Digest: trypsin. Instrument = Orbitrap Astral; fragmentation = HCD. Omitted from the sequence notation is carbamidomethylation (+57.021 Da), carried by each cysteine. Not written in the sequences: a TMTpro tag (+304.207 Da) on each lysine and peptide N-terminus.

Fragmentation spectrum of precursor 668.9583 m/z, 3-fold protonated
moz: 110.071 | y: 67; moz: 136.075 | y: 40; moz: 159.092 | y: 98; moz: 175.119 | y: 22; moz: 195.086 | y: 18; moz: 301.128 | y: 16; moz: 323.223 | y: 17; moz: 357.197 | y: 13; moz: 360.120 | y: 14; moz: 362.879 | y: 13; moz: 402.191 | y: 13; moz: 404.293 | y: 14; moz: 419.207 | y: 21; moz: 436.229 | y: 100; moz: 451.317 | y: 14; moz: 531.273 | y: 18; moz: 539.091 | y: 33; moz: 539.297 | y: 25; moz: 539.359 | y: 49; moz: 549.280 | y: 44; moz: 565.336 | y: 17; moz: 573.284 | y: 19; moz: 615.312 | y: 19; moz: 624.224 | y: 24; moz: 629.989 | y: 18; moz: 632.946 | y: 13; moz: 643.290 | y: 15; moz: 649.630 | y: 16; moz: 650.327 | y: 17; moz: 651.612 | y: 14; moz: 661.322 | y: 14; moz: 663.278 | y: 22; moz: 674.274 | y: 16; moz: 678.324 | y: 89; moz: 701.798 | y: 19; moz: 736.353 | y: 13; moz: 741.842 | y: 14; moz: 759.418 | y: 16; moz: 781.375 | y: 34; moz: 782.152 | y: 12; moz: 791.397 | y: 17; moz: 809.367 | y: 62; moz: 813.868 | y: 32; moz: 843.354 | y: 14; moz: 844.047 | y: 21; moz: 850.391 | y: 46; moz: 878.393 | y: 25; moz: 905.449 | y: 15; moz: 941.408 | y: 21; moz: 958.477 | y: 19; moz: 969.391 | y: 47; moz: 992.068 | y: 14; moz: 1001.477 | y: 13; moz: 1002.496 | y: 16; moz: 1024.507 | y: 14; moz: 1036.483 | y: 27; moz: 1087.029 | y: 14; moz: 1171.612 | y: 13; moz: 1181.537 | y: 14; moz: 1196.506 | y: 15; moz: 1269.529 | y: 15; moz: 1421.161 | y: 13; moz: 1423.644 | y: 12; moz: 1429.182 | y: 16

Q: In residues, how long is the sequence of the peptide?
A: Peptide length = 13 residues.

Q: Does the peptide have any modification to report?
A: No modifications to list.

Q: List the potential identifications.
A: EDEMCWNYHGGFR
Confidence: 99%

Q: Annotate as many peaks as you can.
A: 110.07 imm H | 136.08 imm Y | 159.09 imm W | 175.12 y1 | 195.09 HG internal | 301.13 WN internal | 419.21 y4-NH3 | 436.23 y4 | 531.27 b2-H2O | 549.28 b2 | 573.28 y5 | 624.22 CWNY internal | 650.33 a3 | 663.28 prec-NH3^3+ | 678.32 b3 | 736.35 y6 | 781.38 a4 | 809.37 b4 | 850.39 y7 | 969.39 b5 | 1036.48 y8 | 1196.51 y9 | 1269.53 b7

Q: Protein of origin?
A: EGF-containing fibulin-like extracellular matrix protein 1 (EFEMP1, Q12805), residues 346 to 358.